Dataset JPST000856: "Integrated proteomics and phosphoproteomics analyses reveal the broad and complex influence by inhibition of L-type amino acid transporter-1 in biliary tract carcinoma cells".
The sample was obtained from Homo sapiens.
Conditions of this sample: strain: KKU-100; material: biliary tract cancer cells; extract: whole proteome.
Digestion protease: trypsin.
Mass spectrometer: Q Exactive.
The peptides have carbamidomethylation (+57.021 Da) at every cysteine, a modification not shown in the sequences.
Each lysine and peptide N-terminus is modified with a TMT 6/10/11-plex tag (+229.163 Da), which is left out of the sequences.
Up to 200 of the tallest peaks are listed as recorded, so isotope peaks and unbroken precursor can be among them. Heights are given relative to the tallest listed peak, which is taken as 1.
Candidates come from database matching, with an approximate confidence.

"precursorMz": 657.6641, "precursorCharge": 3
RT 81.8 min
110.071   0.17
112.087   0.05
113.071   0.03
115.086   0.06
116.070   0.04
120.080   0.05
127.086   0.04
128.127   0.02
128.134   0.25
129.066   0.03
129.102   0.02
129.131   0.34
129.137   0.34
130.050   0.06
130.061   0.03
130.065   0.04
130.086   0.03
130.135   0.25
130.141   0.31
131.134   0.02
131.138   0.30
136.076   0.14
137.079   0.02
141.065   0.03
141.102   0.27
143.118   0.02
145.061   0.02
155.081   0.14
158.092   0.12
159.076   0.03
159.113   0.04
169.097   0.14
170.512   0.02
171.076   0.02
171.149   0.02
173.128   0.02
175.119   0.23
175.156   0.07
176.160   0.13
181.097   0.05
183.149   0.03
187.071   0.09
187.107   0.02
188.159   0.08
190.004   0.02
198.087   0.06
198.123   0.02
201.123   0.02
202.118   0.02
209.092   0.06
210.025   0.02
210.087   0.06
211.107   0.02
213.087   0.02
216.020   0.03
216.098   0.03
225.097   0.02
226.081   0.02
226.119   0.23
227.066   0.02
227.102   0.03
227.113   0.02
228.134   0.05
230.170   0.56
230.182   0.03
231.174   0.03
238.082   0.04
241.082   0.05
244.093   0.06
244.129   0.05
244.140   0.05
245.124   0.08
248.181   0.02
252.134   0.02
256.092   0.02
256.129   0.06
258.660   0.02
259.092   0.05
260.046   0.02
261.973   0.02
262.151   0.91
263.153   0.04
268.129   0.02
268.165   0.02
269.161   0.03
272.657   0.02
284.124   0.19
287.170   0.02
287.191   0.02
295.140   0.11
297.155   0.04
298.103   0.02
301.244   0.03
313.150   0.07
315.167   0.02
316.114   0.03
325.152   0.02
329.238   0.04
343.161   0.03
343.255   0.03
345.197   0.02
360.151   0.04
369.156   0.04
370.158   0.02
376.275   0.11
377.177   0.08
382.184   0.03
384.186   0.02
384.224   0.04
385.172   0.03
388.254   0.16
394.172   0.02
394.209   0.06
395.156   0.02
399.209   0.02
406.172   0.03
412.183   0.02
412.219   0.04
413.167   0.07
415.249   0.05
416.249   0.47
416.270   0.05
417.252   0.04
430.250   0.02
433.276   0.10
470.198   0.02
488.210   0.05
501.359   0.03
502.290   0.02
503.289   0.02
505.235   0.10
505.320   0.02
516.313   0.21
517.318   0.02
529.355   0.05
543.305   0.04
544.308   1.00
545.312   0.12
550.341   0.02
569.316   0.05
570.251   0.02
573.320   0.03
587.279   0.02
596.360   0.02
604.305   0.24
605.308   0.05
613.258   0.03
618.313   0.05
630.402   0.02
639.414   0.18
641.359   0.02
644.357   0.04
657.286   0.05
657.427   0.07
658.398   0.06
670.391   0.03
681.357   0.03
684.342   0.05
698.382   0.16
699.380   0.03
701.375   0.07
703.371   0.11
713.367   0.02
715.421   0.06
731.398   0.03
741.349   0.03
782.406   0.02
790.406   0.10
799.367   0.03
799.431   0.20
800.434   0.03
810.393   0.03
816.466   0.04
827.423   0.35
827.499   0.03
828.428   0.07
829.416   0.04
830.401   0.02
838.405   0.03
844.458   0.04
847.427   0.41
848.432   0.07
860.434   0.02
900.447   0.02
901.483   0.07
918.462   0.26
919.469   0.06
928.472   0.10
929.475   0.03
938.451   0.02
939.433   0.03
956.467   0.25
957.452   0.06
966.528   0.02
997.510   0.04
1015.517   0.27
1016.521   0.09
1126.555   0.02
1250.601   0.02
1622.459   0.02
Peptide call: WQPGEEPAGSVVQDSR - 99%
Modified residues: only the fixed ones; Explained intensity: 73%; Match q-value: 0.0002; Protein: Ubiquitin carboxyl-terminal hydrolase isozyme L5 (UCHL5, Q9Y5K5); Position in protein: 58-73; Neutral mass: 1969.970 Da; Residues whose order the peaks leave open: none
Assigned peaks: b2 = 544.31 | y2 = 262.15 | tag ion = 230.17 | b1 = 416.25 | y8 = 847.43 | b5 = 827.42 | reporter = 129.14 | reporter = 129.13 | reporter = 130.14 | reporter = 131.14 | y10 = 1015.52 | int PA-CO = 141.10 | y9 = 918.46 | b6 = 956.47 | reporter = 128.13 | reporter = 130.14 | y5 = 604.31 | y1 = 175.12 | int QP = 226.12 | a2 = 516.31 | a5 = 799.43 | int PGE = 284.12 | b4 = 698.38 | a1 = 388.25 | int PG = 155.08 | int PA = 169.10 | y1-NH3 = 158.09 | b2 M+1 = 545.31 | y6 = 703.37 | y4 = 505.24 | y7 = 790.41 | a6 = 928.47 | y10 M+1 = 1016.52 | int GE = 187.07 | y3 = 377.18 | y2-NH3 = 245.12 | int PGEE = 413.17 | int PAGS = 313.15 | y8 M+1 = 848.43 | b5 M+1 = 828.43 | int AGS-H2O = 198.09 | int QD = 244.09 | y9 M+1 = 919.47 | int EP-H2O = 209.09 | y4-NH3 = 488.21 | imm(R-NH3) = 112.09 | int EE-H2O = 241.08 | int VQ = 228.13 | int EE = 259.09 | y5 M+1 = 605.31 | y2-H2O = 244.14 | int GSV = 244.13 | y2 M+1 = 263.15 | y3-NH3 = 360.15 | y8-H2O = 829.42 | int PAGSV = 412.22 | y10-H2O = 997.51 | int SV-CO = 159.11 | b1 M+1 = 417.25 | int PG-CO = 127.09 | int GEE = 316.11 | int VQD = 343.16 | a6 M+1 = 929.48 | a5 M+1 = 800.43 | tag ion M+1 = 231.17 | b6-NH3 = 939.43 | int GE-CO = 159.08 | int EP = 227.10 | int AGS = 216.10 | b4-NH3 = 681.36 | b5-NH3 = 810.39 | a4 = 670.39 | b4 M+1 = 699.38 | int AG = 129.07 | int GEE-H2O = 298.10 | a2 M+1 = 517.32 | int AGSV = 315.17 | int QP-CO = 198.12 | y5-NH3 = 587.28 | reporter = 131.13 | int SV = 187.11 | b10-H2O = 1250.60 | y8-NH3 = 830.40 | int GS = 145.06 | y11-H2O = 1126.56 | y9-H2O = 900.45 | int QPGE = 412.18 | b6-H2O = 938.45 | b3 = 641.36 | reporter = 128.13